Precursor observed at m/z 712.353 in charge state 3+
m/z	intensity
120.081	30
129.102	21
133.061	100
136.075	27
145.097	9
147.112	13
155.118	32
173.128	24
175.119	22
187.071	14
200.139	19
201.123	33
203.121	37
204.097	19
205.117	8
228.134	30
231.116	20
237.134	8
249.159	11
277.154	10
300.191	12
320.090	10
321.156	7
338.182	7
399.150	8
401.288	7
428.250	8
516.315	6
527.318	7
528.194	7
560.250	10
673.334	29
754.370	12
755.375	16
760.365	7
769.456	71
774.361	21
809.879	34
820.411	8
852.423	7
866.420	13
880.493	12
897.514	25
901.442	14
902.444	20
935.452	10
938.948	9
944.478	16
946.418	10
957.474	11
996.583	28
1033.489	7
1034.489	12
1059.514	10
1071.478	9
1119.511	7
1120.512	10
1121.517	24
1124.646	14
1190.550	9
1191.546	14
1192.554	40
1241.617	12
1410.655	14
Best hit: KDGQMLPGEDEPLHALVTAN
Est. probability: 90%
Monoisotopic mass: 2134.0365 Da
Intensity explained: 26%
Bond coverage: 9 of 19
Specificity: one end was not made by the enzyme
Order taken from the database: K1-M5, P7-D10, E11-L13, V17-T18
Fragment ions: 133.061 y1, 187.071 y2-NH3, 204.097 y2, 399.150 int PGED, 528.194 int PGEDE, 560.250 b5, 673.334 b6, 774.361 b14++, 809.879 b15++, 866.420 b16++, 957.474 b18-H2O++, 1071.478 b10, 1410.655 b13

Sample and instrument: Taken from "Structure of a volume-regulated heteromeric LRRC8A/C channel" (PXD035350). The study's record names Homo sapiens and Mus musculus. Proteins were digested with trypsin. Analysis was carried out on Orbitrap Exploris 480.